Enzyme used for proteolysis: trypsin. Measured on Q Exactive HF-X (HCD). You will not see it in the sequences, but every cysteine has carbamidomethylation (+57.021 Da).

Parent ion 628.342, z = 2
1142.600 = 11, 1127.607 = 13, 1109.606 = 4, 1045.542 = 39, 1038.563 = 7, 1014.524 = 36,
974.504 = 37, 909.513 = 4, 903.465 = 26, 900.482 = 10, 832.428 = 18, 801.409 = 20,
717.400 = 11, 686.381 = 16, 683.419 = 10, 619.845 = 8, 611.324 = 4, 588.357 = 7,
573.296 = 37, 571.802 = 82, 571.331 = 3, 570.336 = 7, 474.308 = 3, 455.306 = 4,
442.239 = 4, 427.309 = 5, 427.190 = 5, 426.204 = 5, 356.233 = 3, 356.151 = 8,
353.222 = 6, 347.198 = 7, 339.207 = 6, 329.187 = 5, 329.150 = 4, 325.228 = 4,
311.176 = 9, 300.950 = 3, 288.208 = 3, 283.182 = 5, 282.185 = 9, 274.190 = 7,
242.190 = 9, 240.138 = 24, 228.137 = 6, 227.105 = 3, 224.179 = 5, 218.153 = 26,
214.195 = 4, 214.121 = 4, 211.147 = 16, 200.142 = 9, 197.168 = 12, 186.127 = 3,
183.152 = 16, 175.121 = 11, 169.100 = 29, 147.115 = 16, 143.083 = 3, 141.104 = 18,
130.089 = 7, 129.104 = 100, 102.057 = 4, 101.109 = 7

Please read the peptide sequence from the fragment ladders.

The neutral mass of the precursor (m/z 628.342, 2+) is 1254.669 Da.

Beginning at water plus a proton (19.018), read the y ions from the C-terminus:
y1 175.121: +156.103 = R
y2 274.190: +99.069 = V
y4 474.308: +200.118 = a gap that may be L/I + S, or T + V (this step gives no order)
y5 588.357: +114.049 = N
y6 717.400: +129.043 = E
y7 832.428: +115.028 = D
y8 903.465: +71.037 = A
y9 974.504: +71.039 = A
y10 1045.542: +71.038 = A
y11 1142.600: +97.058 = P
Intact peptide (MH+) less the final y ion: 113.08 = L/I

b series, read from the N-terminus, starting from a proton (1.007):
b2 211.147: +210.140 = a gap that may be L/I + P (this step gives no order)
b3 282.185: +71.038 = A
b4 353.222: +71.037 = A

The steps fix LPAAADEN[200.118]VR, where a mass stands for residues that they leave open. L = Leu or Ile.

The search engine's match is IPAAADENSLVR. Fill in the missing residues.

- SL: calculated 200.116, observed 200.118
Peptide mass: 1254.657 Da (calculated).

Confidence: almost certain, 99%
Fragment annotation:
175.121	y1 +R
274.190	y2 +V
474.308	y4 +SL
588.357	y5 +N
717.400	y6 +E
832.428	y7 +D
903.465	y8 +A
974.504	y9 +A
1045.542	y10 +A
1142.600	y11 +P
571.802	y11 2+
211.147	b2 +IP
282.185	b3 +A
353.222	b4 +A
571.331	y5-NH3
183.152	a2
325.228	a4
214.121	internal AAA
240.138	internal PAA
311.176	internal PAAA
329.150	internal AAAD
426.204	internal PAAAD
102.057	Imm-E
Looks chimeric with: KINVDLPEEAK, 2+, precursor 628.36. Ions: y1 147.115, y2 218.153, b2 242.190, y3 347.198, b3 356.233, b4 455.306, b5 570.336, y5 573.296, b6 683.419, y6 686.381, y7 801.409, y8 900.482, b8 909.513, y9 1014.524, b9 1038.563, b10 1109.606, y10 1127.607